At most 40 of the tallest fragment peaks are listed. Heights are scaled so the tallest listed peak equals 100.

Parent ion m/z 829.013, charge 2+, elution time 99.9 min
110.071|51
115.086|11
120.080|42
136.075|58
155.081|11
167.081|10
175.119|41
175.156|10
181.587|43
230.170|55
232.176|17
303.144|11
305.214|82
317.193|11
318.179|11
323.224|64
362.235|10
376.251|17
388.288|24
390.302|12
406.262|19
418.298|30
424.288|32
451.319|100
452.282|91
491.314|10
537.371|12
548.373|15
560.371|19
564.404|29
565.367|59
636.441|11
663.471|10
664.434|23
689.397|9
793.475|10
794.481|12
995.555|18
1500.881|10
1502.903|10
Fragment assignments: 120.080: F immonium; 305.214: cleaved tag; 424.288: a1; 451.319: y1; 452.282: b1; 537.371: a2; 564.404: y2; 565.367: b2; 636.441: a3; 663.471: y3; 664.434: b3; 793.475: b4
Hits: {"[+304.2071]-FLVENSVLK[+304.2071]": 0.99}
PTMs: a TMTpro tag on the N-terminus and a TMTpro tag on K9
Elemental formula: C65[13C]14H131N13[15N]4O20
Intensity explained: 45%
Bond coverage: 7 of 8
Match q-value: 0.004
Order not shown by the fragments: N5-S6

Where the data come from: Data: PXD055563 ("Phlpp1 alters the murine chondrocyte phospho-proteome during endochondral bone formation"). The specimen is from Mus musculus. Sample details: material: chondrocytes; extract: total protein (unenriched); fraction: 05. enzyme=trypsin. The instrument in this experiment was Orbitrap Fusion Lumos.